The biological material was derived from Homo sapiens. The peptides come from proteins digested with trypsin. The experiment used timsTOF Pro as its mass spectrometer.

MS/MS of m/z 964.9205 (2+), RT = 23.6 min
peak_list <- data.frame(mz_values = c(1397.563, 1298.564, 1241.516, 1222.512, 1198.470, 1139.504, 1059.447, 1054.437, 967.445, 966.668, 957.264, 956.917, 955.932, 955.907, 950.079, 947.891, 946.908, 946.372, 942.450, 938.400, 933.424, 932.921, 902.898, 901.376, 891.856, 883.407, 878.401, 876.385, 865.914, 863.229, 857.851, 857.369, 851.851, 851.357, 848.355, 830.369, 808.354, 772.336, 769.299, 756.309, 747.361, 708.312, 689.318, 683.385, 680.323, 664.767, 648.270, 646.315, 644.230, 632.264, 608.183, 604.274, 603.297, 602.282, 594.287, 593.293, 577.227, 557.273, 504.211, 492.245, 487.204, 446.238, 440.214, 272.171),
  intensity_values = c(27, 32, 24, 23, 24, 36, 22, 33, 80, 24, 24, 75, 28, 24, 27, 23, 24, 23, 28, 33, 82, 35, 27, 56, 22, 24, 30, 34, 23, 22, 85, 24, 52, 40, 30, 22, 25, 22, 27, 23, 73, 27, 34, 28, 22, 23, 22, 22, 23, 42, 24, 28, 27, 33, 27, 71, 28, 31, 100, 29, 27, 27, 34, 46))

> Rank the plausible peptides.
GAVM[+15.9949]EQGTSSSMTAESSPR 0.99

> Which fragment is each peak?
272.171 = y(2) | 440.214 = b(5)-CH4SO | 446.238 = y(4) | 504.211 = b(5) | 557.273 = y(5)-H2O | 604.274 = a(6) | 632.264 = b(6) | 646.315 = y(6) | 747.361 = y(7) | 772.336 = b(8)-H2O | 851.357 = y(16)²⁺ | 851.851 = y(16)²⁺ M+1 | 878.401 = y(8) | 932.921 = prec-CH4SO²⁺ | 955.907 = prec-H2O²⁺ | 1139.504 = y(11)